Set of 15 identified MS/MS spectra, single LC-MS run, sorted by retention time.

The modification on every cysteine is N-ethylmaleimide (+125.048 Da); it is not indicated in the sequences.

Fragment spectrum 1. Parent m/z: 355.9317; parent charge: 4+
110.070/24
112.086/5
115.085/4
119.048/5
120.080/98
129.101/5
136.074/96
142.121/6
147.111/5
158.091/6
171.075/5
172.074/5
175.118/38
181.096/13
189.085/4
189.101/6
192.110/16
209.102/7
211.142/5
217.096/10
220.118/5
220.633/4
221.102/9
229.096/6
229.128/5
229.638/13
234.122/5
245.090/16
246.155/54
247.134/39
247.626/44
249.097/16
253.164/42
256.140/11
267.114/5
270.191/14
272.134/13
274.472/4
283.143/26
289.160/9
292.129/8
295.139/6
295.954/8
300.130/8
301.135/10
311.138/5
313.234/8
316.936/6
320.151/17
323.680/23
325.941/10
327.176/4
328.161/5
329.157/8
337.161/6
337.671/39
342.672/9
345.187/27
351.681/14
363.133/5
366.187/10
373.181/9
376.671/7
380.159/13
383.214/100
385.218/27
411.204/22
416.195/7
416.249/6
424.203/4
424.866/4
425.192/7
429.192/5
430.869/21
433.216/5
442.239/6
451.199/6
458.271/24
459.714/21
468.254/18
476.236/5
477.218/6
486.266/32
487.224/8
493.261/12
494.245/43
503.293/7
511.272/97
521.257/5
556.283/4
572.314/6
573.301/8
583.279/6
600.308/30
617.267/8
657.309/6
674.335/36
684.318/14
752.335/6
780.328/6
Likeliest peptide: LRDTNFYQHAR (0.99)
Precursor error: -2.1 ppm; Backbone bonds with an ion: 9 of 10; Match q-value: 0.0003
Assigned peaks: 175.118 [y1 +R], 246.155 [y2 +A], 383.214 [y3 +H], 192.110 [y3++], 511.272 [y4 +Q], 256.140 [y4++], 674.335 [y5 +Y], 337.671 [y5++], 411.204 [y6++ +F], 274.472 [y6+++], 270.191 [b2 +LR], 385.218 [b3 +D], 486.266 [b4 +T], 600.308 [b5 +N], 158.091 [y1-NH3], 229.128 [y2-NH3], 366.187 [y3-NH3], 493.261 [y4-H2O], 494.245 [y4-NH3], 247.626 [y4-NH3++], 657.309 [y5-NH3], 329.157 [y5-NH3++], 459.714 [y7-NH3++], 253.164 [b2-NH3], 468.254 [b4-H2O], 583.279 [b5-NH3], 458.271 [a4], 572.314 [a5], 209.102 [internal HA], 272.134 [internal RD], 283.143 [internal FY-CO], 292.129 [internal YQ], 311.138 [internal FY], 337.161 [internal QHA], 373.181 [internal RDT], 487.224 [internal RDTN], 110.070 [immonium H], 112.086 [immonium R-NH3], 120.080 [immonium F], 136.074 [immonium Y]

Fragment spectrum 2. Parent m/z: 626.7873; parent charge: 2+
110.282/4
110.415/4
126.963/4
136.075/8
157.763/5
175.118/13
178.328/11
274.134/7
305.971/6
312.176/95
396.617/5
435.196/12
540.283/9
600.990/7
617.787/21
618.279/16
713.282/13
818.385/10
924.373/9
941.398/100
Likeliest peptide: RYDYDLDHR (0.98)
Precursor error: -2.6 ppm; Backbone bonds with an ion: 4 of 8; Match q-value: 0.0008
Assigned peaks: 175.118 [y1 +R], 312.176 [y2 +H], 540.283 [y4 +LD], 818.385 [y6 +YD], 435.196 [b3 +RYD], 713.282 [b5 +YD], 941.398 [b7 +LD], 924.373 [b7-NH3], 617.787 [precursor-H2O++], 618.279 [precursor-NH3++], 136.075 [immonium Y]

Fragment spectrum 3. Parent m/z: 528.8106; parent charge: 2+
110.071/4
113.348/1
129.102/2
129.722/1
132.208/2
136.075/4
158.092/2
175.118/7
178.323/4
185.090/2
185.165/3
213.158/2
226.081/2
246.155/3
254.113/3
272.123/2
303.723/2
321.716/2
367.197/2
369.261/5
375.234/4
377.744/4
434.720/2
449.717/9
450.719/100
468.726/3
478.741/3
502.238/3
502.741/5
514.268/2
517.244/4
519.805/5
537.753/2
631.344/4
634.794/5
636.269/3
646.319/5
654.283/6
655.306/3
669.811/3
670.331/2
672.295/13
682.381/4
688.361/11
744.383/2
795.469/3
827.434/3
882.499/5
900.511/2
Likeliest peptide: VLRPSELSR (0.95)
Precursor error: -2.0 ppm; Backbone bonds with an ion: 5 of 8; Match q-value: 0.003
Assigned peaks: 175.118 [y1 +R], 375.234 [y3 +LS], 688.361 [y6 +PSE], 213.158 [b2 +VL], 369.261 [b3 +R], 682.381 [b6 +PSE], 795.469 [b7 +L], 882.499 [b8 +S], 158.092 [y1-NH3], 827.434 [y7-NH3], 185.165 [a2], 519.805 [precursor-H2O++]

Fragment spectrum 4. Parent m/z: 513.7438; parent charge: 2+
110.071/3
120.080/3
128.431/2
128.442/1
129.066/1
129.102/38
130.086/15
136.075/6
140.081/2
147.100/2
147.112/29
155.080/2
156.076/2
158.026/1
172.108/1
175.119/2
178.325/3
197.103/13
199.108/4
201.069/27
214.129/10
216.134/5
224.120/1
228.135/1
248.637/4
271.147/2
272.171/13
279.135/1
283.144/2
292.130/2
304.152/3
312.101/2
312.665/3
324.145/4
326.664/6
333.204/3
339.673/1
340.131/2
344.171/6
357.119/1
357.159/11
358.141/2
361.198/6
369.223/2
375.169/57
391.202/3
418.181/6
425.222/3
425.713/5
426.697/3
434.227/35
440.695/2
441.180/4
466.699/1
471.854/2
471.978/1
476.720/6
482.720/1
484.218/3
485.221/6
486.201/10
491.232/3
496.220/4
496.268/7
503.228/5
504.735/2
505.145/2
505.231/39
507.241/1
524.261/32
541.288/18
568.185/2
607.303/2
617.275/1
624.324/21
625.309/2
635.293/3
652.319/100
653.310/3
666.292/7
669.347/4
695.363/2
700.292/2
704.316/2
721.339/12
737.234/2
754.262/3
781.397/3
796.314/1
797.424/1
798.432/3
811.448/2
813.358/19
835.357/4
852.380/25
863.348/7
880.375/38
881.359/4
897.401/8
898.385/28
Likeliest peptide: GRFYQCK (0.98)
Precursor error: -2.2 ppm; Backbone bonds with an ion: 5 of 6; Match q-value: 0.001
Assigned peaks: 147.112 [y1 +K], 375.169 [y2 +C], 503.228 [y3 +Q], 666.292 [y4 +Y], 813.358 [y5 +F], 214.129 [b2 +GR], 361.198 [b3 +F], 524.261 [b4 +Y], 652.319 [b5 +Q], 326.664 [b5++], 880.375 [b6 +C], 440.695 [b6++], 129.102 [y1-H2O], 130.086 [y1-NH3], 357.159 [y2-H2O], 358.141 [y2-NH3], 485.221 [y3-H2O], 486.201 [y3-NH3], 476.720 [y6-NH3++], 197.103 [b2-NH3], 344.171 [b3-NH3], 635.293 [b5-NH3], 863.348 [b6-NH3], 333.204 [a3], 496.268 [a4], 624.324 [a5], 852.380 [a6], 504.735 [precursor-H2O++], 505.231 [precursor-NH3++], 292.130 [internal YQ], 120.080 [immonium F], 136.075 [immonium Y]

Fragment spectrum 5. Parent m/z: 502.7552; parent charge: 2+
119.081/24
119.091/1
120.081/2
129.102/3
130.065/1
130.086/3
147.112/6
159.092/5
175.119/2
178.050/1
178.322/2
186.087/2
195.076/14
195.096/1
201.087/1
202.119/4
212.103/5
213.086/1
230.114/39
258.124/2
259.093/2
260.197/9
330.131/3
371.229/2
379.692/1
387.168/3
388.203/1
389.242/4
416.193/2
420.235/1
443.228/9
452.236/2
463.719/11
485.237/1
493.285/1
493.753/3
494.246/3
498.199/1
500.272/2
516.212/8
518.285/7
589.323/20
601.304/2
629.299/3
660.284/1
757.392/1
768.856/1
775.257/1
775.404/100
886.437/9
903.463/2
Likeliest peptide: TQWAEEIK (0.99)
Precursor error: -1.6 ppm; Backbone bonds with an ion: 7 of 7; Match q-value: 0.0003
Assigned peaks: 147.112 [y1 +K], 260.197 [y2 +I], 389.242 [y3 +E], 518.285 [y4 +E], 589.323 [y5 +A], 775.404 [y6 +W], 388.203 [y6++], 903.463 [y7 +Q], 452.236 [y7++], 230.114 [b2 +TQ], 416.193 [b3 +W], 129.102 [y1-H2O], 130.086 [y1-NH3], 371.229 [y3-H2O], 500.272 [y4-H2O], 757.392 [y6-H2O], 379.692 [y6-NH3++], 886.437 [y7-NH3], 443.228 [y7-H2O++], 212.103 [b2-H2O], 213.086 [b2-NH3], 202.119 [a2], 493.753 [precursor-H2O++], 494.246 [precursor-NH3++], 201.087 [internal AE], 258.124 [internal WA], 259.093 [internal EE], 330.131 [internal AEE], 387.168 [internal WAE], 516.212 [internal WAEE], 159.092 [immonium W]

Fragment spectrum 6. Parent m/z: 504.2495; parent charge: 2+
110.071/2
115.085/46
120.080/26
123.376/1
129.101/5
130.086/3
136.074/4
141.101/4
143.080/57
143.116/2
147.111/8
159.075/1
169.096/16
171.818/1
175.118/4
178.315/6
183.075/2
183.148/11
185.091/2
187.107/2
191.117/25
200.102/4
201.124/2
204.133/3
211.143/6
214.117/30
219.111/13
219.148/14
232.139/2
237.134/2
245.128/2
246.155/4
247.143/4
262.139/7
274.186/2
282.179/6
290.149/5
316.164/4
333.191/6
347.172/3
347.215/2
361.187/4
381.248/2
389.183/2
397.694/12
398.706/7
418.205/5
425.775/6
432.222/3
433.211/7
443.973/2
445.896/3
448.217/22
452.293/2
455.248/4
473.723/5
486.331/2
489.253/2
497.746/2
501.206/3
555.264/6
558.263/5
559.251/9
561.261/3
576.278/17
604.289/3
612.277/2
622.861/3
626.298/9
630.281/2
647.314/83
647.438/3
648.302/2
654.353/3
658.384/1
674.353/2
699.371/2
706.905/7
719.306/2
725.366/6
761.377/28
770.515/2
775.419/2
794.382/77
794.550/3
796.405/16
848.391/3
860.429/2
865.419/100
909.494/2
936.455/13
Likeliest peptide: AAAFAQWDK (0.99)
Precursor error: -2.8 ppm; Backbone bonds with an ion: 8 of 8; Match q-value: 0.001
Assigned peaks: 147.111 [y1 +K], 262.139 [y2 +D], 448.217 [y3 +W], 576.278 [y4 +Q], 647.314 [y5 +A], 794.382 [y6 +F], 397.694 [y6++], 865.419 [y7 +A], 433.211 [y7++], 936.455 [y8 +A], 143.080 [b2 +AA], 214.117 [b3 +A], 361.187 [b4 +F], 432.222 [b5 +A], 129.101 [y1-H2O], 130.086 [y1-NH3], 558.263 [y4-H2O], 559.251 [y4-NH3], 630.281 [y5-NH3], 389.183 [y6-NH3++], 848.391 [y7-NH3], 115.085 [a2], 333.191 [a4], 191.117 [internal AF-CO], 200.102 [internal AQ], 219.111 [internal AF], 290.149 [internal AAF], 347.172 [internal FAQ], 418.205 [internal AFAQ], 501.206 [internal AQWD], 120.080 [immonium F]

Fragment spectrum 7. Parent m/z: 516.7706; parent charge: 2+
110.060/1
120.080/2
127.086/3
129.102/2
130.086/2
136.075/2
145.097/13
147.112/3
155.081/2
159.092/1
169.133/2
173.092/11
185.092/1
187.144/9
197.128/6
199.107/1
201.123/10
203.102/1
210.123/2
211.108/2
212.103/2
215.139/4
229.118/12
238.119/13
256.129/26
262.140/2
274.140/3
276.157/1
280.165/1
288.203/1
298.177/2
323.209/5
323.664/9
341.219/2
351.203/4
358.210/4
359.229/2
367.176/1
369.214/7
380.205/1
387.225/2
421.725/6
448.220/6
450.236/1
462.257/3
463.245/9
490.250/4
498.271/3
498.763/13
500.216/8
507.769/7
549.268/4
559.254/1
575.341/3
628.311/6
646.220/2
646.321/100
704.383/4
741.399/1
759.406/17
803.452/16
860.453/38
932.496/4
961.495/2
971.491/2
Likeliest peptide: ATTLPTWDK (0.99)
Precursor error: -2.0 ppm; Backbone bonds with an ion: 8 of 8; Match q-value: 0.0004
Assigned peaks: 147.112 [y1 +K], 262.140 [y2 +D], 448.220 [y3 +W], 549.268 [y4 +T], 646.321 [y5 +P], 323.664 [y5++], 759.406 [y6 +L], 380.205 [y6++], 860.453 [y7 +T], 961.495 [y8 +T], 173.092 [b2 +AT], 274.140 [b3 +T], 387.225 [b4 +L], 129.102 [y1-H2O], 130.086 [y1-NH3], 628.311 [y5-H2O], 741.399 [y6-H2O], 421.725 [y7-H2O++], 155.081 [b2-H2O], 256.129 [b3-H2O], 369.214 [b4-H2O], 145.097 [a2], 359.229 [a4], 507.769 [precursor-H2O++], 185.092 [internal TT-H2O], 187.144 [internal TL-CO], 197.128 [internal TL-H2O], 199.107 [internal PT], 203.102 [internal TT], 215.139 [internal TL], 498.271 [internal LPTW], 500.216 [internal PTWD], 159.092 [immonium W]

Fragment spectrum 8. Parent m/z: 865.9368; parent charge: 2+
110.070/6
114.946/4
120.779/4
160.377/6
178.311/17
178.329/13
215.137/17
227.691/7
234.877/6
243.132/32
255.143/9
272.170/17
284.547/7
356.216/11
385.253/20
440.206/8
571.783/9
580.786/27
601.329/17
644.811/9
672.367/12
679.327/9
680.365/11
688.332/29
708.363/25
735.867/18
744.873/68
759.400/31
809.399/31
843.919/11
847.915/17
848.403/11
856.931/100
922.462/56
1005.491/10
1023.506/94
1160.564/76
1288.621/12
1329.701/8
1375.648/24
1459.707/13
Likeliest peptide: LELSQHTYSASELPR (0.99)
Precursor error: -2.6 ppm; Backbone bonds with an ion: 11 of 14; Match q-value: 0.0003
Assigned peaks: 272.170 [y2 +PR], 385.253 [y3 +L], 601.329 [y5 +SE], 672.367 [y6 +A], 759.400 [y7 +S], 922.462 [y8 +Y], 1023.506 [y9 +T], 1160.564 [y10 +H], 580.786 [y10++], 1288.621 [y11 +Q], 644.811 [y11++], 1375.648 [y12 +S], 688.332 [y12++], 744.873 [y13++ +L], 243.132 [b2 +LE], 356.216 [b3 +L], 708.363 [b6 +SQH], 1459.707 [b13], 255.143 [y2-NH3], 1005.491 [y9-H2O], 571.783 [y10-H2O++], 679.327 [y12-H2O++], 735.867 [y13-H2O++], 215.137 [a2], 680.365 [a6], 856.931 [precursor-H2O++], 110.070 [immonium H]

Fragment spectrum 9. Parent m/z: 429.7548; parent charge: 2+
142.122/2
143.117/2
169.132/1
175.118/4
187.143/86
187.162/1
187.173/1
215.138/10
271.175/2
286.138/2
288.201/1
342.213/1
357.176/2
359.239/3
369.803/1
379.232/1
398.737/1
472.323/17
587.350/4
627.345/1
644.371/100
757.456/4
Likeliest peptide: TIGDLALR (0.99)
Precursor error: -2.3 ppm; Backbone bonds with an ion: 7 of 7; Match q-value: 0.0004
Assigned peaks: 175.118 [y1 +R], 288.201 [y2 +L], 359.239 [y3 +A], 472.323 [y4 +L], 587.350 [y5 +D], 644.371 [y6 +G], 757.456 [y7 +I], 379.232 [y7++], 215.138 [b2 +TI], 271.175 [y2-NH3], 342.213 [y3-NH3], 627.345 [y6-NH3], 187.143 [a2], 286.138 [internal IGD], 357.176 [internal GDLA]

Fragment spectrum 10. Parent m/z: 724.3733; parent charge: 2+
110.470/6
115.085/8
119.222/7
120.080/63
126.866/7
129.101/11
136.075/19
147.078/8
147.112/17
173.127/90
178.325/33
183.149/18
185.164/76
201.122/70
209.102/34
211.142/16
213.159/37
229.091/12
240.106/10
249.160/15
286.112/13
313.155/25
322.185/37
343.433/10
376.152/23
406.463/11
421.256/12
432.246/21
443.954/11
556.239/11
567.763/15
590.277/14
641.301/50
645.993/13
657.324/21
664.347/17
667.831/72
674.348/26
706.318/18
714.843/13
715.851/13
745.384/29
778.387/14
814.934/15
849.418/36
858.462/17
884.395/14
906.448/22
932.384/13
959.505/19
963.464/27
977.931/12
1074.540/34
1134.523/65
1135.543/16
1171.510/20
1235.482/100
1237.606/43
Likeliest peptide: LPYDTLANGADGIK (0.99)
Precursor error: -2.4 ppm; Backbone bonds with an ion: 9 of 13; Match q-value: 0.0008
Assigned peaks: 147.112 [y1 +K], 432.246 [y4 +DGI], 674.348 [y7 +NGA], 745.384 [y8 +A], 858.462 [y9 +L], 959.505 [y10 +T], 1074.540 [y11 +D], 1237.606 [y12 +Y], 667.831 [y13++ +P], 211.142 [b2 +LP], 590.277 [b5 +YDT], 129.101 [y1-H2O], 657.324 [y7-NH3], 1171.510 [b12-NH3], 183.149 [a2], 715.851 [precursor-NH3++], 376.152 [internal PYD], 136.075 [immonium Y]

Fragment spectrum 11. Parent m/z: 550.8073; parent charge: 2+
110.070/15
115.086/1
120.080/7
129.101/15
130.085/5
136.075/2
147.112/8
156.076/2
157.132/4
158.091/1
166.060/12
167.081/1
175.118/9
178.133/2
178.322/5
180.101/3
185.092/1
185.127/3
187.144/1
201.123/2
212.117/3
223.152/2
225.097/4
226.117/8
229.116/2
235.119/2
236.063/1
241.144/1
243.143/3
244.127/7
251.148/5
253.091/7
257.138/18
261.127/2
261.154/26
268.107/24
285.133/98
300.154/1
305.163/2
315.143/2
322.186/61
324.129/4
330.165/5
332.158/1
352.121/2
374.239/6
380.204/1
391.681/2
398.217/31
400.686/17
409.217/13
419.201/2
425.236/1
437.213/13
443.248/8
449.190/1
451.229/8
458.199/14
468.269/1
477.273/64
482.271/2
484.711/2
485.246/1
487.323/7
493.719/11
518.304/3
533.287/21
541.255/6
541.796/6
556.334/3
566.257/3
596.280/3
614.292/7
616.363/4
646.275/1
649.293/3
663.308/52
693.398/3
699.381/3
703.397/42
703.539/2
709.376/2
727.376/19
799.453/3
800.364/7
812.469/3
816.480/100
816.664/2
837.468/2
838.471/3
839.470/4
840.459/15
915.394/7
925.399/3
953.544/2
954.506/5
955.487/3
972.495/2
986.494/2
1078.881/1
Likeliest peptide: FHLSELINK (0.99)
Precursor error: -2.3 ppm; Backbone bonds with an ion: 8 of 8; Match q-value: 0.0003
Assigned peaks: 147.112 [y1 +K], 261.154 [y2 +N], 374.239 [y3 +I], 487.323 [y4 +L], 616.363 [y5 +E], 703.397 [y6 +S], 816.480 [y7 +L], 953.544 [y8 +H], 477.273 [y8++], 285.133 [b2 +FH], 398.217 [b3 +L], 485.246 [b4 +S], 614.292 [b5 +E], 727.376 [b6 +L], 840.459 [b7 +I], 954.506 [b8 +N], 129.101 [y1-H2O], 130.085 [y1-NH3], 243.143 [y2-H2O], 244.127 [y2-NH3], 799.453 [y7-NH3], 468.269 [y8-H2O++], 380.204 [b3-H2O], 596.280 [b5-H2O], 257.138 [a2], 699.381 [a6], 812.469 [a7], 541.796 [precursor-H2O++], 201.123 [internal LS], 251.148 [internal HL], 330.165 [internal LSE], 443.248 [internal LSEL], 110.070 [immonium H], 120.080 [immonium F]

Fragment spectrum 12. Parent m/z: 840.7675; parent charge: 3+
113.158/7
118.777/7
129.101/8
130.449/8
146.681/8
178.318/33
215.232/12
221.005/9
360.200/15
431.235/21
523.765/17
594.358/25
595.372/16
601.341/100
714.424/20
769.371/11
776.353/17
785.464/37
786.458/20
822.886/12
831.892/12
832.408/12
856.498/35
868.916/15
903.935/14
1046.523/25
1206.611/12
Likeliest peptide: KPSPLAPDSPSETEDLAALGIAQGR (0.90)
Precursor error: -2.4 ppm; Backbone bonds with an ion: 9 of 24; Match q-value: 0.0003; Protein's organism: Rhodotorula toruloides
Assigned peaks: 360.200 [y3 +QGR], 431.235 [y4 +A], 601.341 [y6 +GI], 714.424 [y7 +L], 785.464 [y8 +A], 856.498 [y9 +A], 594.358 [b6], 1206.611 [b12], 776.353 [b15++ +TED], 903.935 [b18++ +LAA]

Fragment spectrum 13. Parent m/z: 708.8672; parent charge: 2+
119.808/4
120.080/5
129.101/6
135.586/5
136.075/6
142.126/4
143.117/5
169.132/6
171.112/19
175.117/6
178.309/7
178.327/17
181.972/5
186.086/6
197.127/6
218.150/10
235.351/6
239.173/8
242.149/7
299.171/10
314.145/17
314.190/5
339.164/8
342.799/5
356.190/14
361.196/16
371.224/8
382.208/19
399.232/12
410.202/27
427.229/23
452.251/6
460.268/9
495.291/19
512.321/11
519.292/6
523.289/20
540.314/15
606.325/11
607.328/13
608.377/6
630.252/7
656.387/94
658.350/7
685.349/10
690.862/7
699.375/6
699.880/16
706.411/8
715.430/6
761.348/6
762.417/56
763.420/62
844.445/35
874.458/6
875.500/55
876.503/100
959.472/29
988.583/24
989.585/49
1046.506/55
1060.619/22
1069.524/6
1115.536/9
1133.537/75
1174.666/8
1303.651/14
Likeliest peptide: LGLSSDGMPVVWR (0.99)
Precursor error: -2.3 ppm; Backbone bonds with an ion: 10 of 12; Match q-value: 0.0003
Assigned peaks: 175.117 [y1 +R], 361.196 [y2 +W], 460.268 [y3 +V], 656.387 [y5 +PV], 844.445 [y7 +GM], 959.472 [y8 +D], 1046.506 [y9 +S], 1133.537 [y10 +S], 1303.651 [y12 +GL], 171.112 [b2 +LG], 371.224 [b4 +LS], 761.348 [b8], 1115.536 [y10-H2O], 143.117 [a2]
Probably co-isolated: LGANAILGVSMAVAK [z=2] - 218.150 [y2], 242.149 [b3], 356.190 [b4], 427.229 [b5], 519.292 [y5], 540.314 [b6], 606.325 [y6], 762.417 [y8], 875.500 [y9], 988.583 [y10]

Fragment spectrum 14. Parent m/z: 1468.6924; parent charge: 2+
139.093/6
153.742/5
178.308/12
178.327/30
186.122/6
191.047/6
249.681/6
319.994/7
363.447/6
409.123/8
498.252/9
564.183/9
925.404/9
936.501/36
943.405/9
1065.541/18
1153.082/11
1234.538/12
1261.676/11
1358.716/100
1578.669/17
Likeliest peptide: AWDGSDPTLYQSEQPPVEPIDISTYK (0.90)
Precursor error: -2.1 ppm; Backbone bonds with an ion: 8 of 25; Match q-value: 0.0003
Assigned peaks: 498.252 [y4], 936.501 [y8], 1065.541 [y9 +E], 1261.676 [y11 +PV], 1358.716 [y12 +P], 1153.082 [y20++], 943.405 [b9], 1234.538 [b11 +YQ], 1578.669 [b14 +SEQ], 925.404 [b9-H2O]

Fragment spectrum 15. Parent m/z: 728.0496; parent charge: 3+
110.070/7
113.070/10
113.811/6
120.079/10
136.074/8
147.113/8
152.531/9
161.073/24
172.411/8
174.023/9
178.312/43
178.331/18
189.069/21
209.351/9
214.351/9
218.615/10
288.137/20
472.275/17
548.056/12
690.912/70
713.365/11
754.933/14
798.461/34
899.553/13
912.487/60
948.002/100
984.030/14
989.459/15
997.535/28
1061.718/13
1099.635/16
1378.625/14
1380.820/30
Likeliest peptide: GMVACSQPLAAEAGLEILRK (0.90)
Precursor error: -0.7 ppm; Backbone bonds with an ion: 9 of 19; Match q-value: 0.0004
Assigned peaks: 147.113 [y1 +K], 899.553 [y8], 1099.635 [y10 +AE], 1380.820 [y13 +PLA], 690.912 [y13++], 754.933 [y14++ +Q], 798.461 [y15++ +S], 912.487 [y16++ +C], 948.002 [y17++ +A], 997.535 [y18++ +V], 189.069 [b2 +GM], 288.137 [b3 +V], 161.073 [a2]

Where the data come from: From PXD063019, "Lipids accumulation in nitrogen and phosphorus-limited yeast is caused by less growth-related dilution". Species in the dataset: Yarrowia lipolytica and Rhodotorula toruloides. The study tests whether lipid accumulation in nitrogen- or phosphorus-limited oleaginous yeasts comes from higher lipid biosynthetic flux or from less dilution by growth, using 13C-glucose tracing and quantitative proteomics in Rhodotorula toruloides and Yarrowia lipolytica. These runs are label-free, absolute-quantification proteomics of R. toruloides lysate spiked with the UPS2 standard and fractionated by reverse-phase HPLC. The sample: strain: IFO0880; material: cells; method: label-free data-dependent acquisition, Orbitrap Fusion Lumos. Enzyme used for proteolysis: trypsin. How were the ions fragmented? By HCD.